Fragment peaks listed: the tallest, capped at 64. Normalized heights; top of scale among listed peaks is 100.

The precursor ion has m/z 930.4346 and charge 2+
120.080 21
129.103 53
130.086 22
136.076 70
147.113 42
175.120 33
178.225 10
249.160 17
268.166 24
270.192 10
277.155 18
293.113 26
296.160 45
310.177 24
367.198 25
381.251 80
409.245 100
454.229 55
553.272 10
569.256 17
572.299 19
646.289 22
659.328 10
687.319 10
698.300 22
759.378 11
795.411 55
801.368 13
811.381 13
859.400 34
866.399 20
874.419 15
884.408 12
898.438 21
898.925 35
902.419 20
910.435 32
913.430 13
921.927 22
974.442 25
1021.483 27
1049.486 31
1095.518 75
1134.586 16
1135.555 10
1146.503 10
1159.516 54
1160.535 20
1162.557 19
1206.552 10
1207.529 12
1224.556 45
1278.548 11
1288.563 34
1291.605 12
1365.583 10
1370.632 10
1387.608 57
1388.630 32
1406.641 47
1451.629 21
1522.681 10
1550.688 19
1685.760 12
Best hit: IRDC(cam)AANTFIEDSGYK 99%
Elemental formula: C79H122N22O28S
Precursor error: +1.4 ppm
Matched intensity: 38%
Measured neutral mass: 1858.855 Da
Order not shown by the fragments: I1-R2, D3-A6
Peak labels: imm(Y) (136.076); y4 (454.229); y1-H2O (129.103); b12 (1406.641); y1 (147.113); b12-H2O (1388.630); b9 (1049.486); a9 (1021.483); y3 (367.198); y2 (310.177); y6 (698.300); y1-NH3 (130.086); precursor-NH3^2 (921.927); imm(F) (120.080); b8 (902.419); b10 (1162.557); b14 (1550.688); y5 (569.256); a8 (874.419); y7 (811.381); b7 (801.368); b8-H2O (884.408); b11 (1291.605); b2 (270.192); a6 (659.328); b6 (687.319)

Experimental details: The peptide ions were fragmented by HCD. No biological sample was used; the peptides were synthesised.